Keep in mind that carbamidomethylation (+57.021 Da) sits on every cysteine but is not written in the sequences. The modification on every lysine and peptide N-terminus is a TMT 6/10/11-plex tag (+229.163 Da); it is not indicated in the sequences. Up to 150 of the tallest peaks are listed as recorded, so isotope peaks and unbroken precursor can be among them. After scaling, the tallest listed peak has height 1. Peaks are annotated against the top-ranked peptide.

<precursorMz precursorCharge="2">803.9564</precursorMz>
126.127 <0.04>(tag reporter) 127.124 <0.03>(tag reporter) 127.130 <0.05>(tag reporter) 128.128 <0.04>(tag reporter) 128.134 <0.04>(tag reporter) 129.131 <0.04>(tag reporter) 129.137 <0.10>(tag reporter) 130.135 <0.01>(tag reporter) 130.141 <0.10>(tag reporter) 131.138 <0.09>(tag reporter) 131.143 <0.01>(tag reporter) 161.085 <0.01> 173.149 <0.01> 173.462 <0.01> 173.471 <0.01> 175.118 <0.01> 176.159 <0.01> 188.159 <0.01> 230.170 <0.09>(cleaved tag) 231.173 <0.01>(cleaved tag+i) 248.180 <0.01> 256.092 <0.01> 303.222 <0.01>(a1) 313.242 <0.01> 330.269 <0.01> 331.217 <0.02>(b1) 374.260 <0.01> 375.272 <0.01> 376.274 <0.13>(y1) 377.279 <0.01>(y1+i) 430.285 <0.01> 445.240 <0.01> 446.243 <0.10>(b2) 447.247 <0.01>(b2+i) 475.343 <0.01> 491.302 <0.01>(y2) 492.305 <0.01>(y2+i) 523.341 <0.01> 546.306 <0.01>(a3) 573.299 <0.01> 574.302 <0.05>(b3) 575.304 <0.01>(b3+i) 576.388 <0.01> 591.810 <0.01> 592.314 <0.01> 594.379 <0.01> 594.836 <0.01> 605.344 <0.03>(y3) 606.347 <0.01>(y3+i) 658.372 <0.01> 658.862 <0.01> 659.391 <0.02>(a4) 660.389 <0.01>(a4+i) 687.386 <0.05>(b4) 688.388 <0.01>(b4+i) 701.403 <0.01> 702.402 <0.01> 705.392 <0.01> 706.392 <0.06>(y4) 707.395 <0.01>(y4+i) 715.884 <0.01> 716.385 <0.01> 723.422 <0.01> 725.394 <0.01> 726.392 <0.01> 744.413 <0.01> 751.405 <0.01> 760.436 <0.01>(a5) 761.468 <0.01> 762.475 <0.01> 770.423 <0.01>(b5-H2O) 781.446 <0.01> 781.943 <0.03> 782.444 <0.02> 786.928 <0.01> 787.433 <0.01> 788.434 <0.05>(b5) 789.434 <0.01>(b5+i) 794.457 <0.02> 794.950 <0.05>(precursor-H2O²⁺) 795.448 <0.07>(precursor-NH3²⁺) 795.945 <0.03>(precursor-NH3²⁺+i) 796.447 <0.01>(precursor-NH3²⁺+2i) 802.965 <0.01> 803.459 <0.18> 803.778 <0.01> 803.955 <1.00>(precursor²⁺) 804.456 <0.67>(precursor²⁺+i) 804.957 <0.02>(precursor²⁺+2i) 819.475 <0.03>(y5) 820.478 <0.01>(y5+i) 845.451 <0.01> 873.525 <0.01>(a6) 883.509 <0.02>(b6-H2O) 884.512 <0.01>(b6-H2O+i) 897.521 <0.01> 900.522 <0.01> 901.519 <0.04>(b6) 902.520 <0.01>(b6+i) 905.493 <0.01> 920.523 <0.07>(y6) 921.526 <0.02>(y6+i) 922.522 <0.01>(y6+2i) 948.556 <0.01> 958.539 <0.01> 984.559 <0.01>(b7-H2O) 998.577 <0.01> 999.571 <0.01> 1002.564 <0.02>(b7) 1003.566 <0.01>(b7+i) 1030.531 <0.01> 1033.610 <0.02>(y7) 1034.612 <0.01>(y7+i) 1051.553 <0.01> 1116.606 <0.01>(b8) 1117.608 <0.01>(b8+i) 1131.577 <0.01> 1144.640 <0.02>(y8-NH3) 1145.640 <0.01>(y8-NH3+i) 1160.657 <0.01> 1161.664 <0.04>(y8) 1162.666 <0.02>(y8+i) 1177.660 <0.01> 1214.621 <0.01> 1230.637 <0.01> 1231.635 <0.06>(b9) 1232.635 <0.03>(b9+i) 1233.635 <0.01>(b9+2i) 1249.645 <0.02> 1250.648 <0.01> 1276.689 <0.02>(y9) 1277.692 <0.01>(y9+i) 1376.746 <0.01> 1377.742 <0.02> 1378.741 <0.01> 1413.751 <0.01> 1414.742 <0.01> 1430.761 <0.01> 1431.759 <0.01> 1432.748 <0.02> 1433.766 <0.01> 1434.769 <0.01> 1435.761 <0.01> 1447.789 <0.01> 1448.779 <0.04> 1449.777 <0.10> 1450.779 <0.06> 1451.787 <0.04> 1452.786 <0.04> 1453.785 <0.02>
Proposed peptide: TN[Deamidated]QITITNDK [99%]
Modifications: deamidation on N2; Molecular formula: C63[13C]8H121N15[15N]2O24; Theoretical neutral mass: 1605.8979 Da; Precursor mass error: +0.2 ppm; Matched intensity: 79%; Backbone bonds with an ion: 9 of 9; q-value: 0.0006; From protein: Heat shock protein 70-like protein (CTHT_0007430, G0RYP6); Protein positions: 497-506; Species: Chaetomium thermophilum; Neutral mass: 1605.898 Da; Residues whose order the peaks leave open: none

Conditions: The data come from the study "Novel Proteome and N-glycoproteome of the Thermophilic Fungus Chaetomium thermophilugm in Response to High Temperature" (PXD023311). Material from Thermochaetoides thermophila was analysed. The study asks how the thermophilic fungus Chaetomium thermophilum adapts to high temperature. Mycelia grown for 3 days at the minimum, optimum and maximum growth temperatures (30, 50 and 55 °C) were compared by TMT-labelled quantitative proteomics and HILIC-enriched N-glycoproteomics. Cleavage enzyme: trypsin. Measured on Q Exactive Plus (HCD).